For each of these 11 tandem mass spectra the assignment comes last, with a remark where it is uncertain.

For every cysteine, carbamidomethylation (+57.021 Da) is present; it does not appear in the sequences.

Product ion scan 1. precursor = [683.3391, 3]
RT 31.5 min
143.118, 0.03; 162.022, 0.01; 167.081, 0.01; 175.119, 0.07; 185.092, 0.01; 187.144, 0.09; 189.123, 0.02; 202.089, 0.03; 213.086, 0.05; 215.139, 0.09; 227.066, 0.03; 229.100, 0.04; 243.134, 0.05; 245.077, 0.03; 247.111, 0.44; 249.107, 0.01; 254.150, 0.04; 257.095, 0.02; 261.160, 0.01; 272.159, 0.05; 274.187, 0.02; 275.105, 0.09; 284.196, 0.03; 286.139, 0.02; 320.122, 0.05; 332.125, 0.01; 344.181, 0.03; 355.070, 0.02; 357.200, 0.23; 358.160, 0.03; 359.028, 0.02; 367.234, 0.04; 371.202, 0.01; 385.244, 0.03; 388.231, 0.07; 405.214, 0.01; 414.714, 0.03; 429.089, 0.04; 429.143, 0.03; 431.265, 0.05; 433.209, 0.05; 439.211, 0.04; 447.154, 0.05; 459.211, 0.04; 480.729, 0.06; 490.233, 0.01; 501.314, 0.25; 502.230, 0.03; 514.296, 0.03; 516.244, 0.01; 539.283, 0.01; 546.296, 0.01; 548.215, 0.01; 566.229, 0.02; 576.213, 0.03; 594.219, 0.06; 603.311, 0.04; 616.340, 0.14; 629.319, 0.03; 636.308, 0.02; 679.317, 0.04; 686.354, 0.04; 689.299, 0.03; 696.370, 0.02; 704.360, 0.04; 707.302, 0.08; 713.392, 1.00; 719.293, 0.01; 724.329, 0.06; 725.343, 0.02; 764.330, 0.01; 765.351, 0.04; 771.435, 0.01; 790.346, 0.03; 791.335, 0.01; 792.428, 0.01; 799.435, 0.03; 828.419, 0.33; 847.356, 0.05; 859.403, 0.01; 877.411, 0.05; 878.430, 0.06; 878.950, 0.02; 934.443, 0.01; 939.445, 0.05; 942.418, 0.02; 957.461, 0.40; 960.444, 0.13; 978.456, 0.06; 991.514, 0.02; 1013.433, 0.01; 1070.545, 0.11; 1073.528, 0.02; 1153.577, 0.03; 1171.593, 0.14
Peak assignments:
175.119 y1
185.092 int DP-CO
187.144 int TL-CO
213.086 int DP
215.139 int TL
227.066 int ED-H2O
243.134 int LE
245.077 int ED
261.160 int FL
274.187 y2
286.139 int IGD
320.122 int GDF
344.181 int TLE
357.200 y6^2+
358.160 int LED
371.202 y3-NH3
388.231 y3
414.714 y7^2+
433.209 int IGDF
439.211 b7^2+
459.211 int TLED
480.729 b8-H2O^2+
501.314 y4
539.283 int PDLNV
616.340 y5
696.370 y6-NH3
713.392 y6
765.351 b13-H2O^2+
828.419 y7
939.445 y8-H2O
957.461 y8
1070.545 y9
1153.577 y10-H2O
1171.593 y10
Ranked matches:
* [Carbamyl]-CIGDFLKTLEDPDLNVR (50%)
* CIGDFLK[Carbamyl]TLEDPDLNVR (45%)

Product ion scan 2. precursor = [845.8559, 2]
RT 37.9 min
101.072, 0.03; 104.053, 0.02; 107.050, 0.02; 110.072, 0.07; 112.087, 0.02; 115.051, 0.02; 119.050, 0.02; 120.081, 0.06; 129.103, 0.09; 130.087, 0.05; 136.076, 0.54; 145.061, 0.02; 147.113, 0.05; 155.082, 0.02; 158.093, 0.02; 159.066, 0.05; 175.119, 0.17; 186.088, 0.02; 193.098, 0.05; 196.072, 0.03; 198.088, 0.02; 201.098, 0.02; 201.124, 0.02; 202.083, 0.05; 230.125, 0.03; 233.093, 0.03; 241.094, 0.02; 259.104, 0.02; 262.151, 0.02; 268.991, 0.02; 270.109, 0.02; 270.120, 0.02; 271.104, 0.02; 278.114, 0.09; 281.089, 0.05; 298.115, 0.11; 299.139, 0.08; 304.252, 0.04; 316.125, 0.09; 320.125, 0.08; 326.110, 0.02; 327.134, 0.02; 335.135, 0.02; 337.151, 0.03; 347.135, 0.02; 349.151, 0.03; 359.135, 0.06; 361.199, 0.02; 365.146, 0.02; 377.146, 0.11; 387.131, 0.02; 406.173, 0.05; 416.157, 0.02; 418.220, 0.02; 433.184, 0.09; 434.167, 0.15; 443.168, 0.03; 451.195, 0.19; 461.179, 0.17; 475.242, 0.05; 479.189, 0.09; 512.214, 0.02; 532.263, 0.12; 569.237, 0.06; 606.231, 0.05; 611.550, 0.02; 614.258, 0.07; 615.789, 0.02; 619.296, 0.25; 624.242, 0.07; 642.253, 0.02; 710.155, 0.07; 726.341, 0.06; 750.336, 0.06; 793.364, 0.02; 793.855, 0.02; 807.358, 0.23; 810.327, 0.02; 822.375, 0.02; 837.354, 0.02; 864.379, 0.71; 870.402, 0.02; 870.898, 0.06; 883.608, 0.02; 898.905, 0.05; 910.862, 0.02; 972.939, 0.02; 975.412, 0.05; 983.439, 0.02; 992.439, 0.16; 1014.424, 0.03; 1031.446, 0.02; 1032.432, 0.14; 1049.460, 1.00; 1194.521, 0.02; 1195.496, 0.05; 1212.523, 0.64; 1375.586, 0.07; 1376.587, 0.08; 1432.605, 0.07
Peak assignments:
101.072 immonium Q
104.053 immonium M
112.087 immonium R-NH3
115.051 b2
136.076 immonium Y
145.061 int GS
158.093 y1-NH3
175.119 y1
186.088 int GQ
202.083 b3
241.094 b4-H2O
259.104 b4
278.114 int GGY
298.115 b5-H2O
299.139 int YY-CO
316.125 b5
327.134 int YY
349.151 int YGQ
361.199 y2
365.146 int SGGY
406.173 int YGQG
418.220 y3
451.195 a6
461.179 b6-H2O
475.242 y4
479.189 b6
512.214 int YYGQ
532.263 y5
614.258 a7
619.296 y6
624.242 b7-H2O
642.253 b7
750.336 y7
807.358 y8
864.379 y9
975.412 y10-NH3
992.439 y10
1031.446 y11-H2O
1032.432 y11-NH3
1049.460 y11
1194.521 y12-H2O
1195.496 y12-NH3
1212.523 y12
1375.586 y13
1376.587 y13 M+1
1432.605 y14
Ranked matches:
* GGSGGYYGQGGMSGGGWR (99%)

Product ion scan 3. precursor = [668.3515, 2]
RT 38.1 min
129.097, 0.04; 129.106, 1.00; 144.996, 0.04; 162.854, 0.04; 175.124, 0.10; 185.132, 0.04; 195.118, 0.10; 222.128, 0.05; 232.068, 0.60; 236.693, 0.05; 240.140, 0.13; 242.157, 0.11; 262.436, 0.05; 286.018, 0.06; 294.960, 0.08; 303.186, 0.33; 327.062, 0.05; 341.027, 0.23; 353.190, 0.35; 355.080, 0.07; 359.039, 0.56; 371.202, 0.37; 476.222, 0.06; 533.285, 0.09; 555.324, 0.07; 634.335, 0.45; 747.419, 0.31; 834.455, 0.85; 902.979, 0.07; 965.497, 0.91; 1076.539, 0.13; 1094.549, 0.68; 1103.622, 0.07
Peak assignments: -
Ranked matches:
* LKEMSLTTEQR (60%)

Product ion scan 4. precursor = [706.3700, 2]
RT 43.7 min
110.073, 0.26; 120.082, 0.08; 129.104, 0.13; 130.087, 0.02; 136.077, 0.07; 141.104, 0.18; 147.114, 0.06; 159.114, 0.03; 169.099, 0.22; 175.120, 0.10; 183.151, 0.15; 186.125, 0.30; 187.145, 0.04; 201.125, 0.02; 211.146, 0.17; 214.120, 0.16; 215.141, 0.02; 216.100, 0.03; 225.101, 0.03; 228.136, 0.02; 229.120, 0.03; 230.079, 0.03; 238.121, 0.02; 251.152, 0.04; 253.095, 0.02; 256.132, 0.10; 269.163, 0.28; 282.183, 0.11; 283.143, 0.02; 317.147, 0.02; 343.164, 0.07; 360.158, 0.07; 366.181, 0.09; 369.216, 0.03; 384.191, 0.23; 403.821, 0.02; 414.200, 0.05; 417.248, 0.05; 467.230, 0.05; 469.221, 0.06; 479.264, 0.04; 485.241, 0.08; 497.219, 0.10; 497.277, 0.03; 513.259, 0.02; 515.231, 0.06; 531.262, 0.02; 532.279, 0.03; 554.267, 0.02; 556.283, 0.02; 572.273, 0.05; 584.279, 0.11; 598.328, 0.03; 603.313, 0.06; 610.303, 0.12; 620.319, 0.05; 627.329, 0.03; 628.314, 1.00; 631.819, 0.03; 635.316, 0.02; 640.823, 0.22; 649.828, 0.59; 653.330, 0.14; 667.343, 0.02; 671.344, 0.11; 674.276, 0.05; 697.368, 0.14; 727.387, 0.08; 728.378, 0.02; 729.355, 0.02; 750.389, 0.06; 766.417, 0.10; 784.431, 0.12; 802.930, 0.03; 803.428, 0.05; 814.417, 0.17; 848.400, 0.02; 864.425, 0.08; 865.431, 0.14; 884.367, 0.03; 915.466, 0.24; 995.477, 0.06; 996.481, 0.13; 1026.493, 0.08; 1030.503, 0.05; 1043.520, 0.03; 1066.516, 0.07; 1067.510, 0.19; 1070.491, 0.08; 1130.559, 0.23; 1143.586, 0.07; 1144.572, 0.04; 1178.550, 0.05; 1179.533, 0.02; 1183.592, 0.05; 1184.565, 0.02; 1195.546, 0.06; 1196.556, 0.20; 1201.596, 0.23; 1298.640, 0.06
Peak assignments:
110.073 immonium H
120.082 immonium F
141.104 int PA-CO
169.099 int PA
183.151 a2
211.146 b2
216.100 int SQ
225.101 int DH-CO
238.121 int PAS-H2O
251.152 y2-H2O
253.095 int DH
256.132 int PAS
269.163 y2
282.183 b3
317.147 int SQT
360.158 int PFD
366.181 y3-H2O
369.216 b4
384.191 y3
479.264 b5-H2O
485.241 int PASQT
497.219 int PFDH
497.277 b5
513.259 y9-H2O^2+
531.262 y4
572.273 int PASQTS
598.328 b6
610.303 y5-H2O
628.314 y5
631.819 b12-H2O^2+
640.823 b12^2+
649.828 y12^2+
667.343 b7-H2O
697.368 p-H2O^2+
727.387 y6
766.417 b8-H2O
784.431 b8
814.417 y7
915.466 y8
1026.493 y9-NH3
1043.520 y9
1130.559 y10
1143.586 b11
1183.592 y11-H2O
1184.565 y11-NH3
1201.596 y11
1298.640 y12
Ranked matches:
* IPASQTSVPFDHL (99%)

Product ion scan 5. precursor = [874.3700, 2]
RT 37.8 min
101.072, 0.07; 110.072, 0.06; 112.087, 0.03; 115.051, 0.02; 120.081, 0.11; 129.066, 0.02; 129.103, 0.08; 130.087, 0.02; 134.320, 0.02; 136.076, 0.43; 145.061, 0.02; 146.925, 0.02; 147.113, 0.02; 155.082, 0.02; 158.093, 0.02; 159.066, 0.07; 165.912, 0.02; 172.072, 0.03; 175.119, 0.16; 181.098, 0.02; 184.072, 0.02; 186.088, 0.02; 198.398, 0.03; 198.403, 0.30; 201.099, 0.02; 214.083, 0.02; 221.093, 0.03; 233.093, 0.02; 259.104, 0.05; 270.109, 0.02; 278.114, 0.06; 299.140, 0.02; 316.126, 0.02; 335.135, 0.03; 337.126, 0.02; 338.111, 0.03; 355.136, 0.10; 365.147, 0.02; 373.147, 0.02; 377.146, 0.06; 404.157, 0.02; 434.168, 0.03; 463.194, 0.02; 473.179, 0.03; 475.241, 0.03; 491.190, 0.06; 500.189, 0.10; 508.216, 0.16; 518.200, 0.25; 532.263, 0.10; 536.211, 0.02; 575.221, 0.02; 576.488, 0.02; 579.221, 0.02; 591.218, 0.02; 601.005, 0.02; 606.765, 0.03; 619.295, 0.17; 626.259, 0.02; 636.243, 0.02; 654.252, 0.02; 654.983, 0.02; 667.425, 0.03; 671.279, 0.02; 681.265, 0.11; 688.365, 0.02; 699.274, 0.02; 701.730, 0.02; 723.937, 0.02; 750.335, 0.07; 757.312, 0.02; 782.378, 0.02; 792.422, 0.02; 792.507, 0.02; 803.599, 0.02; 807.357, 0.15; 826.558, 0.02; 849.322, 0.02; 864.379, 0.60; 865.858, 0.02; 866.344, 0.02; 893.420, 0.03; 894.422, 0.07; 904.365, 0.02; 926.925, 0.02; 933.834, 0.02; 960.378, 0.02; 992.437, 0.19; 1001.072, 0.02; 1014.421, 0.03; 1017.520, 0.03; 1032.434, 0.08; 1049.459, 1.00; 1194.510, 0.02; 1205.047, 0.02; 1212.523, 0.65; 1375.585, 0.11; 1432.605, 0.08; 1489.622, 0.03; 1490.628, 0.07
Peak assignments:
101.072 immonium Q
112.087 immonium R-NH3
115.051 b2
136.076 immonium Y
145.061 int GS
158.093 y1-NH3
172.072 b3
175.119 y1
186.088 int GQ
221.093 int GY
259.104 b4
278.114 int GGY
316.126 b5
355.136 b6-H2O
365.147 int SGGY
373.147 b6
475.241 y4
508.216 a7
518.200 b7-H2O
532.263 y5
536.211 b7
606.765 y12^2+
619.295 y6
671.279 a8
681.265 b8-H2O
699.274 b8
750.335 y7
807.357 y8
864.379 y9
865.858 p-NH3^2+
866.344 b10-H2O
992.437 y10
1032.434 y11-NH3
1049.459 y11
1194.510 y12-H2O
1212.523 y12
1375.585 y13
1432.605 y14
1489.622 y15
Ranked matches:
* GGGSGGYYGQGGMSGGGWR (99%)

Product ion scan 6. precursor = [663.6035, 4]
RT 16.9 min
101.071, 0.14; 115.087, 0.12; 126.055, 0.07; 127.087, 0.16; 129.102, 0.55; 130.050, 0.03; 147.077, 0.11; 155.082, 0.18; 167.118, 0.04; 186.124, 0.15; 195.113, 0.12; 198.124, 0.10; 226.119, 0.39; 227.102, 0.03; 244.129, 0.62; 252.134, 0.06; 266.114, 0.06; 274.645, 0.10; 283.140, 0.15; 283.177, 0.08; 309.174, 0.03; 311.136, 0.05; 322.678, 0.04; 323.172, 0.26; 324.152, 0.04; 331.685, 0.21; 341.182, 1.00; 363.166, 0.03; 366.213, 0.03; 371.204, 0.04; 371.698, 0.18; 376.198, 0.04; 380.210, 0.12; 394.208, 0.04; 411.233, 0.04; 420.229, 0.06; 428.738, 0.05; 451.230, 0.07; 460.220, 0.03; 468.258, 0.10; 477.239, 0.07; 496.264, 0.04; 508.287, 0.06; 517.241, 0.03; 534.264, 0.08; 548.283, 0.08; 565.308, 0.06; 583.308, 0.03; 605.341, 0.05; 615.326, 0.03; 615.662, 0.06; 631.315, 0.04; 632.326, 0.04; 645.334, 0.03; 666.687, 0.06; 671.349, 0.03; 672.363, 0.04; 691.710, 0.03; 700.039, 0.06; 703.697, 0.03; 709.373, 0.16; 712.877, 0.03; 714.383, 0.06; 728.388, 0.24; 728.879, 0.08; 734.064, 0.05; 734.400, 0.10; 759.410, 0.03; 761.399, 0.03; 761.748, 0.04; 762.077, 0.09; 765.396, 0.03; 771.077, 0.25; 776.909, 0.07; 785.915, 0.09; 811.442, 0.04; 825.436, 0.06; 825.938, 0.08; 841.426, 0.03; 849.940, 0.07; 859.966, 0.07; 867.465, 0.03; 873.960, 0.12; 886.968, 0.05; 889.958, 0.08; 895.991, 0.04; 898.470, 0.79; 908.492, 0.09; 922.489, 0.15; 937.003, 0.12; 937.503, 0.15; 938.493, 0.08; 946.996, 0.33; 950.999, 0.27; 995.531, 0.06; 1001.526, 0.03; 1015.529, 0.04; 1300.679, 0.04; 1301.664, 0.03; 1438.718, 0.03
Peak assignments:
101.071 immonium Q
127.087 int GP-CO
130.050 y1-NH3
147.077 y1
155.082 int GP
167.118 int PP-CO
186.124 b2
195.113 int PP
226.119 b5-NH3^2+
227.102 y2-NH3
244.129 y2
252.134 int GPP
274.645 b6-NH3^2+
283.140 int PQG
283.177 b3
322.678 b7-H2O^2+
323.172 b7-NH3^2+
324.152 y3-NH3
331.685 b7^2+
341.182 y3
371.204 b8-H2O^2+
371.698 b8-NH3^2+
380.210 b8^2+
394.208 b4-NH3
411.233 b4
420.229 b9-NH3^2+
428.738 b9^2+
451.230 b5-NH3
468.258 b5
496.264 int PQGGR
534.264 int PPPQGG
548.283 b6-NH3
565.308 b6
645.334 b7-NH3
728.388 b22^3+
759.410 b8
771.077 b23^3+
785.915 y15^2+
841.426 y16-NH3^2+
849.940 y16^2+
889.958 y17-NH3^2+
898.470 y17^2+
946.996 y18^2+
995.531 y19^2+
1300.679 y12
Ranked matches:
* GKPQGPPPPPQGGRPPRPAQGQQPPQ (99%)

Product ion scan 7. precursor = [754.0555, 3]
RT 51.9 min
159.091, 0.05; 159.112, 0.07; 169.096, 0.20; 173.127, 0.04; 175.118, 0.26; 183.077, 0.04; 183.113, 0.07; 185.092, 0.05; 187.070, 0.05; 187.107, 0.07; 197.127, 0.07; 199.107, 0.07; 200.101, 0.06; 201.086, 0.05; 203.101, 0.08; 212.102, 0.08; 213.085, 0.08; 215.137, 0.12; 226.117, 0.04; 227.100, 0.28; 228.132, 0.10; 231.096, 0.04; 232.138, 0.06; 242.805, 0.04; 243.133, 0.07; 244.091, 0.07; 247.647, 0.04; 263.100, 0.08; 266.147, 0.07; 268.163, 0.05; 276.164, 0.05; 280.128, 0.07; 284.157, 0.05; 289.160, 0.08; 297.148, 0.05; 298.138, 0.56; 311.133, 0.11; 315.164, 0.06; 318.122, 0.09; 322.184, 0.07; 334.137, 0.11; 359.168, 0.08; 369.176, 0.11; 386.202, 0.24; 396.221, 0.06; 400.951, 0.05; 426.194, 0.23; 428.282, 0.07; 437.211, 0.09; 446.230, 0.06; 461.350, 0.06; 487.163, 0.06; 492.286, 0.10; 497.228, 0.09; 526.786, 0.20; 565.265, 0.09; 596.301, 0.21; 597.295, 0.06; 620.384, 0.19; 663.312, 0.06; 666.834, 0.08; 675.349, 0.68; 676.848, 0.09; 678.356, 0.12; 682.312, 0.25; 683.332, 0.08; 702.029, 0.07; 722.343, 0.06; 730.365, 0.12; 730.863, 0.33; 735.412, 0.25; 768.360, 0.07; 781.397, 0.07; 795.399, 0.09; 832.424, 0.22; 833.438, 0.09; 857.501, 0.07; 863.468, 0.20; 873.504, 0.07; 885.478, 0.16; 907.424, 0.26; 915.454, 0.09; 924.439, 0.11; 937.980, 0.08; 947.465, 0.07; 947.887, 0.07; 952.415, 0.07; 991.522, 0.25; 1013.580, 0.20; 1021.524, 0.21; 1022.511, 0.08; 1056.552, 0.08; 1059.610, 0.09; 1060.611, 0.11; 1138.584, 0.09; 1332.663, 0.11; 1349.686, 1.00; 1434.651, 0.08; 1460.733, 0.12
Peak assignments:
159.112 int VS-CO
169.096 b2
175.118 y1
187.107 int VS
199.107 int PE-CO
200.101 int AQ
201.086 int EA
212.102 int PN
226.117 int QP
227.100 int PE
228.132 int QV
232.138 y2
244.091 int QD
280.128 b3-H2O
298.138 b3
315.164 int QVS
359.168 int PNF
369.176 b4
386.202 int AQVS
426.194 int PEAQ
492.286 y4
497.228 b5
596.301 b6
620.384 y5
666.834 y11-NH3^2+
675.349 y11^2+
683.332 b7
730.365 y12-H2O^2+
730.863 y12-NH3^2+
735.412 y6
832.424 y14^2+
863.468 y7
991.522 y8
1138.584 y9
1332.663 y11-NH3
1349.686 y11
1460.733 y12-NH3
Ranked matches:
* APEAQVSVQPNFQQDKFLGR via the M+1 peak (90%)

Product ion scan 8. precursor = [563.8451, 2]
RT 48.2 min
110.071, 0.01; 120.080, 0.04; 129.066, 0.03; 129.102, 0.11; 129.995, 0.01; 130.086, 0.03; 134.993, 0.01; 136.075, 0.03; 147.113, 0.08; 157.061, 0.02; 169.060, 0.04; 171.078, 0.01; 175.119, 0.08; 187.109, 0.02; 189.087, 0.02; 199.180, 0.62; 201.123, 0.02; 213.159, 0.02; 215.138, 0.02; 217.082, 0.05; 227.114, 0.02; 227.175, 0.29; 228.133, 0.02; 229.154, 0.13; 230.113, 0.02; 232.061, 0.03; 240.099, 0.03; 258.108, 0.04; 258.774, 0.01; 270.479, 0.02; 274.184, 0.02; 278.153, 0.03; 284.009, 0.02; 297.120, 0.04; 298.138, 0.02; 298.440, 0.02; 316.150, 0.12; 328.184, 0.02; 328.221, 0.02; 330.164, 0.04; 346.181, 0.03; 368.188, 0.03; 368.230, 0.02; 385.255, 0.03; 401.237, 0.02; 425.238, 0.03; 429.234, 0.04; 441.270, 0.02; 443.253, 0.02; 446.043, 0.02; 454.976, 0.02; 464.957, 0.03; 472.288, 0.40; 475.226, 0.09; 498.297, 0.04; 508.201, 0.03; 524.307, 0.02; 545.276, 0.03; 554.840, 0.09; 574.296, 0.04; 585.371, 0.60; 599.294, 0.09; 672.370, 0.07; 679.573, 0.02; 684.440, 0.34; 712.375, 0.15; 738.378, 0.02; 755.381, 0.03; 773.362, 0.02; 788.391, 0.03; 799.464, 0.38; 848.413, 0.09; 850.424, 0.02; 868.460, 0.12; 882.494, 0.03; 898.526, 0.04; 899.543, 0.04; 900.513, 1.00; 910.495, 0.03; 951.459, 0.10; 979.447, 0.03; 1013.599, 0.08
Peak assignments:
189.087 int TD-CO
199.180 a2
201.123 int LS
213.159 int VL
215.138 int LT
217.082 int TD
227.175 b2
229.154 y2
298.138 int TDV-H2O
316.150 int TDV
328.184 int DVL
328.221 b3
330.164 int LTD
368.230 y3-NH3
385.255 y3
425.238 b4-H2O
429.234 int LTDV
443.253 b4
472.288 y4
498.297 b9^2+
524.307 b5-H2O
554.840 p-H2O^2+
585.371 y5
684.440 y6
799.464 y7
898.526 b8
900.513 y8
1013.599 y9
Ranked matches:
* LLTDVLSRPL (99%)

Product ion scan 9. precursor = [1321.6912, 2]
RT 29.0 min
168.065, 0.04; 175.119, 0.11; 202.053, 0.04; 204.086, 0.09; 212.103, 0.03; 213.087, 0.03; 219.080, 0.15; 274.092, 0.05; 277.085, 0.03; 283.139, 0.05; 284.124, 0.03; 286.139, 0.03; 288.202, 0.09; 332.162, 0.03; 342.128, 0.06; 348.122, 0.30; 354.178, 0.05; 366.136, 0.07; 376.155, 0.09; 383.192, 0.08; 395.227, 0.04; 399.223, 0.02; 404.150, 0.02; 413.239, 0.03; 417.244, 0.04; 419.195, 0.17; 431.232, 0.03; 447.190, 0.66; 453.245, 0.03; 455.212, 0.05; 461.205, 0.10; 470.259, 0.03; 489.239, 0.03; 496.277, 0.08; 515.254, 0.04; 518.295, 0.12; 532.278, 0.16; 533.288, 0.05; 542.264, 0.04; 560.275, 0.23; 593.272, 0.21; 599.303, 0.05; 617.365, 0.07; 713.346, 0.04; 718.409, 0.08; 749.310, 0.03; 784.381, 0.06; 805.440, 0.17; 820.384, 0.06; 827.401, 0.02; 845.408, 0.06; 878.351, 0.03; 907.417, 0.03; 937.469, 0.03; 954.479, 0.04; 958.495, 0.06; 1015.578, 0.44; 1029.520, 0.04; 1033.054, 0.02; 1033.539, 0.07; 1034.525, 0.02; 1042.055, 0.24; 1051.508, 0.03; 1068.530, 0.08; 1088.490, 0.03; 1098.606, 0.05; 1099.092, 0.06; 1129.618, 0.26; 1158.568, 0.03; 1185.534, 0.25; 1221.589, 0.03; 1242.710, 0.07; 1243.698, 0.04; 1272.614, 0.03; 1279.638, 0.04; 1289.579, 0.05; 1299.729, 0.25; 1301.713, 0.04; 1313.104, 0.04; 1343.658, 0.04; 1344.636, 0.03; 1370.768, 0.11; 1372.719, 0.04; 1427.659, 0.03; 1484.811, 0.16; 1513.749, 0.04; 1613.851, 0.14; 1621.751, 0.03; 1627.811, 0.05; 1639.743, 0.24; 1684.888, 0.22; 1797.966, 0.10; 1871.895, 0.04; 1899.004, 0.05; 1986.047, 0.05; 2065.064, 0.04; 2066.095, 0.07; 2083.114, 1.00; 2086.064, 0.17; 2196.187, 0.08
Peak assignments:
175.119 y1
212.103 int NP
219.080 b2
277.085 int M[Oxidation]E
284.124 b3-CH4SO
286.139 int PST
288.202 y2
348.122 b3
376.155 int M[Oxidation]EV
383.192 b4-CH4SO
399.223 int IPST
417.244 y3
419.195 a4
447.190 b4
470.259 int PSTLA
489.239 int M[Oxidation]EVI
496.277 b5-CH4SO
518.295 y4
532.278 a5
542.264 b5-H2O
560.275 b5
599.303 int PSTLAE
617.365 y5
718.409 y6
805.440 y7
827.401 b8-H2O
845.408 b8
958.495 b9
1015.578 y9
1029.520 b10
1033.054 y20-H2O^2+
1033.539 y20-NH3^2+
1042.055 y20^2+
1098.606 y21^2+
1129.618 y10
1158.568 b11
1242.710 y11
1272.614 b12
1299.729 y12
1343.658 b13
1370.768 y13
1484.811 y14
1513.749 b15
1613.851 y15
1627.811 b16
1684.888 y16
1797.966 y17
1899.004 y18
1986.047 y19
2065.064 y20-H2O
2066.095 y20-NH3
2083.114 y20
2196.187 y21
Ranked matches:
* AM[Oxidation]EVIPSTLAENAGLNPISTVTELR (99%)

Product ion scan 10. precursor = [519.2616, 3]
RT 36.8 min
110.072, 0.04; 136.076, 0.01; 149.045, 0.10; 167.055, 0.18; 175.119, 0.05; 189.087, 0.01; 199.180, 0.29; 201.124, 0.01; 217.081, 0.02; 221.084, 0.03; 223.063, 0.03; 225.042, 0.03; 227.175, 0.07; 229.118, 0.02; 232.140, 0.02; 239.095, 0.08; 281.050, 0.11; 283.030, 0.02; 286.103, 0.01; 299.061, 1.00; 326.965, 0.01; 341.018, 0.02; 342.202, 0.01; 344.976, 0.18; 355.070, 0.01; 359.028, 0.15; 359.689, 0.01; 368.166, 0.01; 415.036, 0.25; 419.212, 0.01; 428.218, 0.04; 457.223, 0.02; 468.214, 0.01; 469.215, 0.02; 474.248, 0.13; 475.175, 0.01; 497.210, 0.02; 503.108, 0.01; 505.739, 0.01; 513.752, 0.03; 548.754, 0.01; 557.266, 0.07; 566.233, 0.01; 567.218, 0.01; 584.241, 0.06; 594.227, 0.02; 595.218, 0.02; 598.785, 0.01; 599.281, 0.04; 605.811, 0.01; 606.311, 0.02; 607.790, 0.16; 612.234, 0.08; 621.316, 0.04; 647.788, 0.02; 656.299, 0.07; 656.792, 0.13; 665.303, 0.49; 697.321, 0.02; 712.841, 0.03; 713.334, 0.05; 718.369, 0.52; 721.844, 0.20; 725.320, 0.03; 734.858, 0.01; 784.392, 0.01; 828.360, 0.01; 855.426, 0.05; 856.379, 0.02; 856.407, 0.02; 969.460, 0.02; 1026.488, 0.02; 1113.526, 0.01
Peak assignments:
110.072 immonium H
175.119 y1
189.087 int TS
199.180 a2
201.124 int LD-CO
217.081 int DT
227.175 b2
229.118 int LD
342.202 b3
359.689 y6^2+
428.218 y7^2+
457.223 y4-NH3
474.248 y4
513.752 y9^2+
548.754 y10-NH3^2+
557.266 y10^2+
598.785 y11-H2O^2+
599.281 y11-NH3^2+
607.790 y11^2+
621.316 y5
656.299 y12-H2O^2+
656.792 y12-NH3^2+
665.303 y12^2+
712.841 y13-H2O^2+
713.334 y13-NH3^2+
718.369 y6
721.844 y13^2+
855.426 y7
1026.488 y9
1113.526 y10
Ranked matches:
* ILDTSGNHPFPAMR (99%)

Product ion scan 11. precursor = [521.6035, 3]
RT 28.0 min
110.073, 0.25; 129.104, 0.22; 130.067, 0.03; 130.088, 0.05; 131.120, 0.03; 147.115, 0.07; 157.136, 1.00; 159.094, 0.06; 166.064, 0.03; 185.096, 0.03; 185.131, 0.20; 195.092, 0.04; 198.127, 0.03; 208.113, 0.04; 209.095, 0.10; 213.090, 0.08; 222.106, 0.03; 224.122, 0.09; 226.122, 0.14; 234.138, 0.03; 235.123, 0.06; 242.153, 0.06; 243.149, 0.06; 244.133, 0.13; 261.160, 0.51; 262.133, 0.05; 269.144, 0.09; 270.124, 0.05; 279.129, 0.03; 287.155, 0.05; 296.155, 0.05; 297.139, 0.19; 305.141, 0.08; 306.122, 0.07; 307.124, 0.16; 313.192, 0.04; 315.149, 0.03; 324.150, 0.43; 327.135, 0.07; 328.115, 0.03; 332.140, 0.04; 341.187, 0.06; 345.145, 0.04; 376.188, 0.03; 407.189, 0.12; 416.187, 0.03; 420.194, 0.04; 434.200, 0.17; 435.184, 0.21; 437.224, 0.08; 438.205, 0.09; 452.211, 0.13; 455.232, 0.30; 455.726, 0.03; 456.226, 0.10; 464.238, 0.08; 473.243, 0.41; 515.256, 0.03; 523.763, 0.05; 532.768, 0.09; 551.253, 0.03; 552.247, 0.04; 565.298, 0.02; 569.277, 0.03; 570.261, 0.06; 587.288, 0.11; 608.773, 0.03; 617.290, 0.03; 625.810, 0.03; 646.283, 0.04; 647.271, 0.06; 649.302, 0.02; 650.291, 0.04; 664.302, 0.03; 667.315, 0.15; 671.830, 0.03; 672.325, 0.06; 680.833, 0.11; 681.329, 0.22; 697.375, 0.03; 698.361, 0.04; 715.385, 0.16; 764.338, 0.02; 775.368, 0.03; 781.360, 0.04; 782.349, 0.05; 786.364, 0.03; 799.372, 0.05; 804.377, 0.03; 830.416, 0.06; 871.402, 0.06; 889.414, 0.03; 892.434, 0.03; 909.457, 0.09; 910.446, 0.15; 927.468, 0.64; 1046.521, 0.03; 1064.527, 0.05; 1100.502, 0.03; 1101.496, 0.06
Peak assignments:
110.073 immonium H
129.104 y1-H2O
130.088 y1-NH3
147.115 y1
157.136 a2
159.094 immonium W
185.096 int PD-CO
185.131 b2
213.090 int PD
235.123 int HP
242.153 int LQ
243.149 y2-H2O
244.133 y2-NH3
261.160 y2
287.155 int QW-CO
296.155 int WH-CO
313.192 b3
315.149 int QW
324.150 int WH
327.135 int NPD
341.187 int PDK
376.188 y3
452.211 int QWH
455.232 y4-H2O
455.726 y8-NH3^2+
464.238 y8^2+
473.243 y4
523.763 y9-H2O^2+
532.768 y9^2+
565.298 int LQWH
569.277 y5-H2O
570.261 y5-NH3
587.288 y5
617.290 y10-NH3^2+
625.810 y10^2+
667.315 int PDKNPD
680.833 y11-H2O^2+
681.329 y11-NH3^2+
697.375 y6-H2O
698.361 y6-NH3
715.385 y6
830.416 y7
909.457 y8-H2O
910.446 y8-NH3
927.468 y8
1046.521 y9-H2O
1064.527 y9
Ranked matches:
* ALQWHPDKNPDNK (90%)

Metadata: The sample originates from Homo sapiens. The spectra were recorded with HCD fragmentation.